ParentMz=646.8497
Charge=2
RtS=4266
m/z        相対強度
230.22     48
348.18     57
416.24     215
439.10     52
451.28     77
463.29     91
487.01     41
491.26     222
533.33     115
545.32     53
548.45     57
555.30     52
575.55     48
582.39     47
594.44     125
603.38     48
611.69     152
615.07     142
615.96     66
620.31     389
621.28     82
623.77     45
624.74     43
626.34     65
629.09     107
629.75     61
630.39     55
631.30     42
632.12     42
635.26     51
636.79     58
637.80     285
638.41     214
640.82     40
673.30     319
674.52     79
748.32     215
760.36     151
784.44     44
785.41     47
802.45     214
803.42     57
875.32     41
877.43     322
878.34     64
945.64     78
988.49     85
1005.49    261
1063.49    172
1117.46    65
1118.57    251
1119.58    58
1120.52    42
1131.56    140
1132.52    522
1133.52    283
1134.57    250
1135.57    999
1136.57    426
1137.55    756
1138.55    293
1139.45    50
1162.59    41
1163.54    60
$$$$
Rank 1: [TMTpro]-WEQEQIR
Chance of being right: 99%
Mods: a TMTpro tag on the N-terminus | Calculated mass: 1291.6845 Da | Intensity explained: 34% | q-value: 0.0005 | Source protein: PAX3- and PAX7-binding protein 1 (PAXBP1, Q9Y5B6) | Taxon: Homo sapiens | Measured neutral mass: 1291.685 Da
Matched peaks: y3 (416.24), a1 (463.29), b1 (491.26), y4 (545.32), b2 (620.31), b2 13C (621.28), prec-H2O^2+ (637.80), y5 (673.30), b3 (748.32), y6-H2O (784.44), y6-NH3 (785.41), y6 (802.45), y6 13C (803.42), b4 (877.43), b4 13C (878.34), b5-NH3 (988.49), b5 (1005.49), b6 (1118.57), b6 13C (1119.58)

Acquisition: Material from Homo sapiens was analysed. Sample conditions: strain: HEK293; material: streptavidin pulldown of cell lysate; extract: biotinylated proteins (BASU proximity labelling, streptavidin enrichment); mixed conditions: ZIKV sfRNA-BoxB or control RNA motif, Zika virus or mock infection. Proteins were digested with trypsin. Acquisition details: instrument Q Exactive HF, fragmentation CID. Low-resolution MS/MS; allow 0.5 m/z on fragment masses.